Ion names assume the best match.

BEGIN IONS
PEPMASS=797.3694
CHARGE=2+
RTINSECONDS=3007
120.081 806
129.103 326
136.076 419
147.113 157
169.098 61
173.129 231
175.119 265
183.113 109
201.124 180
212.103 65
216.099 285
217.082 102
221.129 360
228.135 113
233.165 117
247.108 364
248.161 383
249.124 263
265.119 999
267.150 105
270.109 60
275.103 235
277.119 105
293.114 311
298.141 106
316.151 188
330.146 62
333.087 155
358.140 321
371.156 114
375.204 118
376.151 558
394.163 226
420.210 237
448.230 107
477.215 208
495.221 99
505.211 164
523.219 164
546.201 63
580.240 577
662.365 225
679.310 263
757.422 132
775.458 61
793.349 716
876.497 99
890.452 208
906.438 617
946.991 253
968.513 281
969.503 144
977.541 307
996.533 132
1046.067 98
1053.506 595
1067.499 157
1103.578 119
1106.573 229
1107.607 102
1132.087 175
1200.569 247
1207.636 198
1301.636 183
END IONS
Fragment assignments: 147.11 -> y1; 248.16 -> y2; 420.21 -> y4; 580.24 -> y5; 679.31 -> y6; 793.35 -> y7; 906.44 -> y8; 1053.51 -> y9; 1200.57 -> y10; 293.11 -> b2; 394.16 -> b3; 129.10 -> y1-H2O; 275.10 -> b2-H2O; 376.15 -> b3-H2O; 523.22 -> b4-H2O; 265.12 -> a2; 217.08 -> int. DT; 221.13 -> int. TF-CO; 228.14 -> int. IN; 249.12 -> int. TF; 333.09 -> int. C[Carbamidomethyl]GD; 375.20 -> int. FIN; 120.08 -> imm. F; 136.08 -> imm. Y
Top candidate: EYTFFINVC[Carbamidomethyl]GDTK
ID confidence: 0.99
Formula: C72H104N16O23S; Monoisotopic mass: 1592.7181 Da; Matched intensity: 58%; Bond coverage: 10 of 12; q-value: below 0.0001; Source protein: Cation-independent mannose-6-phosphate receptor (Igf2r, Q07113); Observed mass: 1592.724 Da

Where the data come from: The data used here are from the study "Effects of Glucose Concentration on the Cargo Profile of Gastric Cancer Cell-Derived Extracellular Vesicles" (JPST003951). The sample was prepared from Mus musculus. The sample: strain: GAN-KP gastric cancer cells; material: extracellular vesicles from conditioned medium. enzyme=trypsin. Instrument | Q Exactive.